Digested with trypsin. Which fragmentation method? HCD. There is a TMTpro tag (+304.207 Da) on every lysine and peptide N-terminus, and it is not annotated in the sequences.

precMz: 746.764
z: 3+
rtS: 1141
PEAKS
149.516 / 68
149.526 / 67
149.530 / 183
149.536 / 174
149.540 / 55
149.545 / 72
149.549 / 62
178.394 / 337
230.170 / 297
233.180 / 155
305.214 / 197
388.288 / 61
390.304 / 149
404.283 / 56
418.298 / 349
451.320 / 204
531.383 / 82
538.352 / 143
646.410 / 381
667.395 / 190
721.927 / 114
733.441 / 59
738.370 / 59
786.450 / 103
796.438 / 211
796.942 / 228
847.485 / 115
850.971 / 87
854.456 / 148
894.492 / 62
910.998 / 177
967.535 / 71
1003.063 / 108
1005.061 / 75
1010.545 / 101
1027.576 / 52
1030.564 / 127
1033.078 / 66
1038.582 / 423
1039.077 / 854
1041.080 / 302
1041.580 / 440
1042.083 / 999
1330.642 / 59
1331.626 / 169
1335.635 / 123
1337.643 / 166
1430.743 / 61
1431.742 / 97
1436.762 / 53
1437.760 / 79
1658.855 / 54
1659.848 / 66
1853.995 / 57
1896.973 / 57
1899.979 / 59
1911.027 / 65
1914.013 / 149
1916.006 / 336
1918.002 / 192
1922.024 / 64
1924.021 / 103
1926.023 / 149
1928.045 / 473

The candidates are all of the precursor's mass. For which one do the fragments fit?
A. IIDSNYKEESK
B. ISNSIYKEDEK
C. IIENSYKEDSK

Candidate A. Matching the b and y ions to the spectrum gives 17 for A, 4 for B and 8 for C.

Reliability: confident, 99%
Assigned peaks: 305.214 tag ion, 390.304 a1, 418.298 b1, 451.320 y1, 531.383 b2, 538.352 y2, 646.410 b3, 667.395 y3, 721.927 b7++, 733.441 b4, 786.450 b8++, 796.438 y4, 796.942 y8++, 847.485 b5, 850.971 b9++, 854.456 y9++, 894.492 b10++, 910.998 y10++, 1010.545 b6